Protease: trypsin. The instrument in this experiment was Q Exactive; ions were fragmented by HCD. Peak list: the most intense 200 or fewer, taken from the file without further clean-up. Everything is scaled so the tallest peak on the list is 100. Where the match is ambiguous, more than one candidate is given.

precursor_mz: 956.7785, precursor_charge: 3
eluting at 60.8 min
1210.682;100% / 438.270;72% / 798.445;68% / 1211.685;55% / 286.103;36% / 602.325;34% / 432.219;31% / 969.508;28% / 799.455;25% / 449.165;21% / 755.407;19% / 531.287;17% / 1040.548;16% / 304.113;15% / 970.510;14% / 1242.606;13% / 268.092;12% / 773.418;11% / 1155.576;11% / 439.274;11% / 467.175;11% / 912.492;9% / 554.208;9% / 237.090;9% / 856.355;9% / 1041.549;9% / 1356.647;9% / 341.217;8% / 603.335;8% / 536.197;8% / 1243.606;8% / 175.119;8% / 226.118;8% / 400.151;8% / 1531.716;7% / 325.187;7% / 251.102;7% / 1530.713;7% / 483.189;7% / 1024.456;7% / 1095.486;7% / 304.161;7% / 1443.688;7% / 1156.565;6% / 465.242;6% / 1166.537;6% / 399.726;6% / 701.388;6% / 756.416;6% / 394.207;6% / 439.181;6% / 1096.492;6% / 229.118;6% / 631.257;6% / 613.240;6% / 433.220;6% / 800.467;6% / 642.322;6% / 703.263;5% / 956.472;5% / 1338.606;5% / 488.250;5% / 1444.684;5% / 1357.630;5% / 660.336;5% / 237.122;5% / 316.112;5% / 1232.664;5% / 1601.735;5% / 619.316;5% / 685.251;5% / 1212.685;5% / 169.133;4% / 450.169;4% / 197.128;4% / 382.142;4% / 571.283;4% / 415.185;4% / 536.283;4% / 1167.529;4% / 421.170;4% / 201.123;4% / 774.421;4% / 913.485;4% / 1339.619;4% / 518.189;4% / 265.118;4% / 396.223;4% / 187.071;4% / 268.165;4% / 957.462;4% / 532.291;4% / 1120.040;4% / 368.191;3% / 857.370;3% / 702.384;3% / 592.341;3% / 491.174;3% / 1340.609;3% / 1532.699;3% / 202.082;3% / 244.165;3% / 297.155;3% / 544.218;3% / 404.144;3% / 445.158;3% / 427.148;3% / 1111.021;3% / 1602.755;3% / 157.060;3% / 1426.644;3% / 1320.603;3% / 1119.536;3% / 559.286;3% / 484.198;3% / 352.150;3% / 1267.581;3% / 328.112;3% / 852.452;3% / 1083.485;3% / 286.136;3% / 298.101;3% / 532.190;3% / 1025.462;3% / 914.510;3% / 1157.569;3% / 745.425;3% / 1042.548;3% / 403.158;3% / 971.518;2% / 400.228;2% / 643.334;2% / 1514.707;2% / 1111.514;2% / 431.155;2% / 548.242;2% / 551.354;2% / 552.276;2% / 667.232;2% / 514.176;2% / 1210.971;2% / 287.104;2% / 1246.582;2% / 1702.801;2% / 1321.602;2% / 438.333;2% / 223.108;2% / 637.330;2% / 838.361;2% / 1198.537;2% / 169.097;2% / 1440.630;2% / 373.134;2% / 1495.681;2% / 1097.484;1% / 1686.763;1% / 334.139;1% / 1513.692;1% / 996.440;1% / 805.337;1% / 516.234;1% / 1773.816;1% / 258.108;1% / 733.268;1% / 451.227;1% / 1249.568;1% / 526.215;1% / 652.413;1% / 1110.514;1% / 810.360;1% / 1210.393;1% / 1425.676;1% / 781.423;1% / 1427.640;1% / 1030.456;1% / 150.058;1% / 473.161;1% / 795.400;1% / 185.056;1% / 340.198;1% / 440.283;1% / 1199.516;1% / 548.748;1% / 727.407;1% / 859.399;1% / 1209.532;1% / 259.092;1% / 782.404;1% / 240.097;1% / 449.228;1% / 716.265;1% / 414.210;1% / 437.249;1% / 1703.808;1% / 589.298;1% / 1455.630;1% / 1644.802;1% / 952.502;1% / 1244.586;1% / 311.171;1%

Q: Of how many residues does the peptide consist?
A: Length: 30 residues.

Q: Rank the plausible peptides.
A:
* VEGEESPAGPAAATASSNSDAGNPVAVQER	almost certain, 99%

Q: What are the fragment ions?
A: 175.119 -> y1; 201.123 -> a2; 226.118 -> int PAG; 229.118 -> b2; 268.165 -> int PVA; 286.136 -> b3; 297.155 -> int AGPA; 298.101 -> int EGE-H2O; 304.161 -> y2; 311.171 -> int NPV; 316.112 -> int EGE; 368.191 -> int GNPV; 394.207 -> int PAGPA; 399.726 -> y7(2+); 400.228 -> y7(2+) isotope; 414.210 -> y3-H2O; 415.185 -> b4; 432.219 -> y3; 433.220 -> y3 isotope; 445.158 -> int EGEE; 465.242 -> int PAGPAA; 526.215 -> b5-H2O; 531.287 -> y4; 532.291 -> y4 isotope; 544.218 -> b5; 602.325 -> y5; 613.240 -> b6-H2O; 631.257 -> b6; 701.388 -> y6; 781.423 -> y7-NH3; 798.445 -> y7; 799.455 -> y7 isotope; 838.361 -> b9-H2O; 856.355 -> b9; 912.492 -> y8; 969.508 -> y9; 970.510 -> y9 isotope; 971.518 -> y9 2nd isotope; 1024.456 -> b11; 1025.462 -> b11 isotope; 1040.548 -> y10; 1041.549 -> y10 isotope; 1042.548 -> y10 2nd isotope; 1095.486 -> b12; 1096.492 -> b12 isotope; 1111.021 -> y24-NH3(2+); 1111.514 -> y24-NH3(2+) isotope; 1119.536 -> y24(2+); 1120.040 -> y24(2+) isotope; 1155.576 -> y11; 1166.537 -> b13; 1242.606 -> y12; 1243.606 -> y12 isotope; 1249.568 -> b14-H2O; 1267.581 -> b14; 1320.603 -> y28(2+); 1338.606 -> b15; 1339.619 -> b15 isotope; 1356.647 -> y13; 1425.676 -> y14-H2O; 1426.644 -> y14-NH3; 1427.640 -> y14-NH3 isotope; 1443.688 -> y14; 1444.684 -> y14 isotope; 1513.692 -> y15-NH3; 1514.707 -> y15-NH3 isotope; 1530.713 -> y15; 1531.716 -> y15 isotope; 1601.735 -> y16; 1702.801 -> y17; 1703.808 -> y17 isotope; 1773.816 -> y18

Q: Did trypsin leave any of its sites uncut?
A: Missed sites: 0.